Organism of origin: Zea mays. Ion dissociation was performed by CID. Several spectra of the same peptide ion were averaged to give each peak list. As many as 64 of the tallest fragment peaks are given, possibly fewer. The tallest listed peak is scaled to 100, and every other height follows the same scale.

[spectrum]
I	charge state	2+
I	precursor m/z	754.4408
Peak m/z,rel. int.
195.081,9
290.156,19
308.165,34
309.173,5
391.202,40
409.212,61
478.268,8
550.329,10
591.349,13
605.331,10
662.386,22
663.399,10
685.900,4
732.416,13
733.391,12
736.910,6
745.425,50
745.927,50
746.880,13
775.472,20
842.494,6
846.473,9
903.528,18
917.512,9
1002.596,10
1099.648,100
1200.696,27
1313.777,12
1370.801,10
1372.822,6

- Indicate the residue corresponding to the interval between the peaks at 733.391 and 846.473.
  Gap: 113.082 | Match: leucine or isoleucine (L/I) | Residue mass: 113.084

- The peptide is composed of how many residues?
  14 residues in total.

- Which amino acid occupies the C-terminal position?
  The residue is arginine (R).

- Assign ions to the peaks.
  y4 (478.268), y5 (591.349), y6 (662.386), y7 (775.472), y8 (903.528), y9 (1002.596), y10 (1099.648), y10^2 (550.329), y11 (1200.696), y12 (1313.777), y13 (1370.801), y13^2 (685.900), b2 (195.081), b3 (308.165), b4 (409.212), b6 (605.331), b7 (733.391), b8 (846.473), b9 (917.512), b3-H2O (290.156), b4-H2O (391.202), p-H2O^2 (745.425), p-NH3^2 (745.927), b3 isotope (309.173), y6 isotope (663.399)

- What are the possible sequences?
  HGLTPVQLALGFVR
Confidence: 99%
Alternatives: none in contention

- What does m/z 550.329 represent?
  Peak at m/z 550.329, assigned y10^2: the last 10 residues (PVQLALGFVR), charge 2+.

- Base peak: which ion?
  m/z 1099.648 = y10; the last 10 residues (PVQLALGFVR), charge 1+.

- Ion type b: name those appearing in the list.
  b2, b3, b4, b6, b7, b8 and b9.